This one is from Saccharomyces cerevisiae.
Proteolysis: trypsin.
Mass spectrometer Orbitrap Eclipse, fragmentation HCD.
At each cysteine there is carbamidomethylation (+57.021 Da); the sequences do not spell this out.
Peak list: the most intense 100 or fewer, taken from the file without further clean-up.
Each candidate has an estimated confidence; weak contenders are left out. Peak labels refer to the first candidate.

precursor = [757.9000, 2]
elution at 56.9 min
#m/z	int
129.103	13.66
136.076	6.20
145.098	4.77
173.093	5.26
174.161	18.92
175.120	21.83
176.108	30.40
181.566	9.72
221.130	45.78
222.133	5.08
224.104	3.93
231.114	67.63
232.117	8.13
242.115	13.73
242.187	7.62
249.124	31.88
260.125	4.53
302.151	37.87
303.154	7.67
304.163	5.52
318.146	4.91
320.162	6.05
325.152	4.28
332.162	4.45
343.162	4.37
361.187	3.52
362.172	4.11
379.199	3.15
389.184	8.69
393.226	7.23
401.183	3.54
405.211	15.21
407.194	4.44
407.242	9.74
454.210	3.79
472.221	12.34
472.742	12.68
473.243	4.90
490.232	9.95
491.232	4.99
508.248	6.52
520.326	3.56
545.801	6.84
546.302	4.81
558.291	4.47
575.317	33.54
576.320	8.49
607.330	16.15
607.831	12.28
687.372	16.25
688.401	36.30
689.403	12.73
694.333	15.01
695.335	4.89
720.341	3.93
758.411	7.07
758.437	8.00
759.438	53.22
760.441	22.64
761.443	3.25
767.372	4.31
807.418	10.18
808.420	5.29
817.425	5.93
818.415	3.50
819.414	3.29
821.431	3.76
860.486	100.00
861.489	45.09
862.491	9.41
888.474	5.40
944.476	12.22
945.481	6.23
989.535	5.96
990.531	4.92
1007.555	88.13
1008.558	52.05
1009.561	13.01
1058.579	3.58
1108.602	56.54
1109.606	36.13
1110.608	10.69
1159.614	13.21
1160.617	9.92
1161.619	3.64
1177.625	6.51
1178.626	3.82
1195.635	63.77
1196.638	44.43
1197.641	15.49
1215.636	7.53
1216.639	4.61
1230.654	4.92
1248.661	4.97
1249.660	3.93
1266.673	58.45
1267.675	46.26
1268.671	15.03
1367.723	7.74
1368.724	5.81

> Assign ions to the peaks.
860.486 [y_7], 1007.555 [y_8], 231.114 [b_2-18], 1195.635 [y_10], 1266.673 [y_11], 1108.602 [y_9], 1008.558 [y_8 M+1], 1267.675 [y_11 M+1], 221.130 [a_2], 861.489 [y_7 M+1], 1196.638 [y_10 M+1], 302.151 [b_3-18], 688.401 [y_5], 1109.606 [y_9 M+1], 575.317 [y_4], 249.124 [b_2], 175.120 [y_1], 1197.641 [y_10 M+2], 405.211 [y_3], 1268.671 [y_11 M+2], 242.115 [int. TAS-18], 1009.561 [y_8 M+2], 689.403 [y_5 M+1], 1110.608 [y_9 M+2], 490.232 [b_5-18], 862.491 [y_7 M+2], 389.184 [b_4-18], 576.320 [y_4 M+1], 232.117 [b_2-18 M+1], 1367.723 [y_12], 303.154 [b_3-18 M+1], 545.801 [y_9-18^2+], 1177.625 [y_10-18], 320.162 [b_3], 1368.724 [y_12 M+1], 304.163 [y_2], 173.093 [int. TA], 222.133 [a_2 M+1], 491.232 [b_5-18 M+1], 1248.661 [y_11-18], 546.302 [y_9-18^2+ M+1], 145.098 [int. TA-28], 260.125 [int. TAS], 558.291 [y_4-17], 407.194 [b_4], 1249.660 [y_11-18 M+1], 1178.626 [y_10-18 M+1], 379.199 [a_4]

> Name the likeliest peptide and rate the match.
FTASTFTAIK(ac)TER
Chance of being right: 0.99

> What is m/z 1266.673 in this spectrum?
mz=1266.673; ion=y_11; description=the last 11 residues (ASTFTAIKTER), charge 1+

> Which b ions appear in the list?
b2, b3 and b4.